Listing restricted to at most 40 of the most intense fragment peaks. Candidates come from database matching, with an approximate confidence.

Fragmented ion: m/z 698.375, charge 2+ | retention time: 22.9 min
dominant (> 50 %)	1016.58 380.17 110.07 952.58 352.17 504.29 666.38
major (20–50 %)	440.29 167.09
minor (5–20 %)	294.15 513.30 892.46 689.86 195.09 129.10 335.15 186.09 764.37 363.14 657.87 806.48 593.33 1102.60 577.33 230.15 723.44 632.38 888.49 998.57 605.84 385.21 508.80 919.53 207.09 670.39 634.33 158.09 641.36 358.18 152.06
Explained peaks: 294.15 y2 | 504.29 y4 | 632.38 y5 | 919.53 y8 | 1016.58 y9 | 508.80 y9++ | 577.33 y10++ | 605.84 y11++ | 641.36 y12++ | 186.09 b2 | 380.17 b4 | 764.37 b8 | 892.46 b9 | 1102.60 b11 | 129.10 y1-H2O | 230.15 y2-CH4SO | 440.29 y4-CH4SO | 952.58 y9-CH4SO | 998.57 y9-H2O | 363.14 b4-NH3 | 158.09 a2 | 352.17 a4 | 666.38 precursor-CH4SO++ | 689.86 precursor-NH3++ | 167.09 GH-CO internal | 195.09 GH internal | 358.18 PIM(ox) internal | 385.21 PSSL internal | 513.30 PSSLK internal | 110.07 imm. H
Putative peptide: NAGHPSSLKPIM(ox)K
How sure: very strong
Other contenders: nothing close
Modified residues: oxidation on M12 | Calculated monoisotopic mass: 1394.7340 Da | Share of listed intensity explained: 90% | Cleavages seen: 8 of 12 | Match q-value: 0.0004 | Specificity: one end was not made by the enzyme

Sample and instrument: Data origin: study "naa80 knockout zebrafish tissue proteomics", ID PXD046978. Taxonomy: Danio rerio. Enzymatic digestion was performed using trypsin. Fragmentation: HCD; instrument: Orbitrap Exploris 480.